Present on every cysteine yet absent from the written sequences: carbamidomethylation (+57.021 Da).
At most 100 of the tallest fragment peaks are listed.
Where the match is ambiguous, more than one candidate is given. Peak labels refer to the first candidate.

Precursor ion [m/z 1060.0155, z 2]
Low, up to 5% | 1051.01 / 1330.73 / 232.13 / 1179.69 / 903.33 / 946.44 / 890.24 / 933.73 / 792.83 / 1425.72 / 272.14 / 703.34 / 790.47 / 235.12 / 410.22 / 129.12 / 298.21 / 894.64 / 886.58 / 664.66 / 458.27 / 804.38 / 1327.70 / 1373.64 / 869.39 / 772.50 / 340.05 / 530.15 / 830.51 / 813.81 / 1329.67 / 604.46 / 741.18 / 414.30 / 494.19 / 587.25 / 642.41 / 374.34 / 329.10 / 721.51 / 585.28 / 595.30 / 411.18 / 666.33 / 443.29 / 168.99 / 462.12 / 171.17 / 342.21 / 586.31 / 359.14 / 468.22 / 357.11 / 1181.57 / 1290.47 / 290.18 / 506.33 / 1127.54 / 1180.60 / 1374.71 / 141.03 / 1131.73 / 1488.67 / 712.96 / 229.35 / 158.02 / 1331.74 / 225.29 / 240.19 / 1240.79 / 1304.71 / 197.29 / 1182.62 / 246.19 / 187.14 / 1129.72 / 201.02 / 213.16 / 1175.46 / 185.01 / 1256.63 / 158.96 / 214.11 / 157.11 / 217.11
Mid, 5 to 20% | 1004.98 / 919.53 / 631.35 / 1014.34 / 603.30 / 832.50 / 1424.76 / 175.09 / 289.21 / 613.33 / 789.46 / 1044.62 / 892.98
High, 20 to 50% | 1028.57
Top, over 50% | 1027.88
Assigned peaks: 175.09 y1, 933.73 y8, 494.19 b5, 631.35 b6, 1373.64 y14-H2O, 272.14 b3-H2O, 329.10 b4-H2O, 613.33 b6-H2O, 603.30 a6
Peptide matches: {"TSTGFHPSGGASVQAVEIM(ox)AR": "90%"}
Chemical formula: C89H143N27O31S
Monoisotopic mass: 2118.0164 Da
Precursor error: +0.0 ppm
Share of listed intensity explained: 12%
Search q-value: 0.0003
Source protein: Deoxyribose-phosphate aldolase (deoC, I7F743)
Residues: 161-181
Taxon: Mycolicibacterium smegmatis
Order taken from the database: T1-F5, P7-V13, Q14-A20

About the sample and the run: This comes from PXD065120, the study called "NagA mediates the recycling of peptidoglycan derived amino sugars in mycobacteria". Organism of origin: Mycolicibacterium smegmatis. Sample details: material: whole cells; medium: Middlebrook 7H9; time: mid-exponential phase (OD600 0.8); genotype: nagA deletion mutant. The peptides come from proteins digested with trypsin. Recorded on Orbitrap Fusion. Fragments were measured at unit resolution, so match them within 0.5 m/z.